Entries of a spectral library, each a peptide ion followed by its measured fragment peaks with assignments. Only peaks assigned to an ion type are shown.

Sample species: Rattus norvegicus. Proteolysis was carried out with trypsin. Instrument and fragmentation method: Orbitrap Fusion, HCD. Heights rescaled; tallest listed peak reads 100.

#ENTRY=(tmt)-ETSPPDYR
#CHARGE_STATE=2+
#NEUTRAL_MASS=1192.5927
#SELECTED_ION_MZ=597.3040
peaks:
mz 136.076 abund 12 "imm(Y)"
mz 157.108 abund 2 "y1-H2O+"
mz 158.092 abund 6 "y1-NH3+"
mz 175.119 abund 22 "y1+"
mz 213.087 abund 2 "internal PD"
mz 230.170 abund 20 "whole tag"
mz 310.139 abund 10 "internal PPD"
mz 320.172 abund 1 "y2-H2O+"
mz 321.156 abund 12 "y2-NH3+"
mz 331.218 abund 9 "a1+"
mz 338.182 abund 100 "y2+"
mz 359.213 abund 16 "b1+"
mz 376.150 abund 1 "internal PDY"
mz 432.265 abund 5 "a2+"
mz 436.183 abund 1 "y3-NH3+"
mz 442.250 abund 2 "b2-H2O+"
mz 453.209 abund 1 "y3+"
mz 460.261 abund 15 "b2+"
mz 473.202 abund 1 "internal PPDY"
mz 519.298 abund 10 "a3+"
mz 529.282 abund 8 "b3-H2O+"
mz 533.235 abund 2 "y4-NH3+"
mz 547.292 abund 28 "b3+"
mz 626.335 abund 2 "b4-H2O+"
mz 630.287 abund 7 "y5-NH3+"
mz 644.344 abund 1 "b4+"
mz 647.314 abund 6 "y5+"
mz 734.347 abund 2 "y6+"
mz 835.393 abund 5 "y7+"
mz 838.413 abund 1 "b6-H2O+"
mz 856.424 abund 23 "b6+"
Match probability: 0.99

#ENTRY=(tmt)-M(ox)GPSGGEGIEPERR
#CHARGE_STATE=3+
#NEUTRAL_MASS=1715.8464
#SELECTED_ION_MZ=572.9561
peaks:
mz 166.114 abund 27 "y2++"
mz 175.119 abund 25 "y1+"
mz 187.071 abund 3 "internal GE"
mz 230.170 abund 11 "whole tag"
mz 244.093 abund 3 "internal GGE"
mz 270.648 abund 6 "y4-NH3++"
mz 279.161 abund 34 "y4++"
mz 313.208 abund 5 "y2-H2O+"
mz 314.194 abund 5 "y2-NH3+"
mz 331.220 abund 7 "y2+"
mz 334.680 abund 3 "y5-H2O++"
mz 343.683 abund 4 "y5++"
mz 370.230 abund 8 "b2-CH4SO+"
mz 377.207 abund 3 "b1+"
mz 383.204 abund 5 "internal PER"
mz 400.227 abund 3 "y6++"
mz 428.736 abund 24 "y7++"
mz 434.228 abund 6 "b2+"
mz 443.236 abund 3 "y3-NH3+"
mz 540.289 abund 23 "y4-NH3+"
mz 550.279 abund 7 "y10++"
mz 551.624 abund 100 "parent-CH4SO+++"
mz 554.315 abund 6 "b4-CH4SO+"
mz 557.316 abund 17 "y4+"
mz 611.336 abund 6 "b5-CH4SO+"
mz 661.825 abund 3 "y13-H2O++"
mz 668.357 abund 15 "b6-CH4SO+"
mz 669.332 abund 11 "y5-NH3+"
mz 670.832 abund 26 "y13++"
mz 686.359 abund 5 "y5+"
mz 732.356 abund 5 "b6+"
mz 797.400 abund 12 "b7-CH4SO+"
mz 839.437 abund 7 "y7-NH3+"
mz 854.421 abund 27 "b8-CH4SO+"
mz 856.463 abund 3 "y7+"
mz 918.419 abund 7 "b8+"
mz 967.505 abund 5 "y8-H2O+"
mz 1082.522 abund 3 "y10-NH3+"
mz 1096.547 abund 7 "b10-CH4SO+"
mz 1322.641 abund 4 "y13-H2O+"
Match probability: 0.99

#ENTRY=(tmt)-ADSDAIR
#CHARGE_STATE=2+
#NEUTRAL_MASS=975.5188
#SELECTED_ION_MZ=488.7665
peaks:
mz 158.092 abund 12 "y1-NH3+"
mz 175.119 abund 58 "y1+"
mz 230.170 abund 26 "whole tag"
mz 271.177 abund 6 "y2-NH3+"
mz 273.213 abund 5 "a1+"
mz 274.103 abund 3 "internal SDA"
mz 288.203 abund 5 "y2+"
mz 301.208 abund 7 "b1+"
mz 342.214 abund 3 "y3-NH3+"
mz 359.240 abund 70 "y3+"
mz 389.131 abund 3 "internal DSDA"
mz 416.235 abund 22 "b2+"
mz 479.762 abund 5 "parent-H2O++"
mz 503.267 abund 5 "b3+"
mz 561.299 abund 35 "y5+"
mz 618.294 abund 100 "b4+"
mz 661.336 abund 8 "a5+"
mz 676.326 abund 9 "y6+"
mz 689.331 abund 67 "b5+"
mz 774.420 abund 7 "a6+"
mz 802.415 abund 11 "b6+"
Match probability: 0.99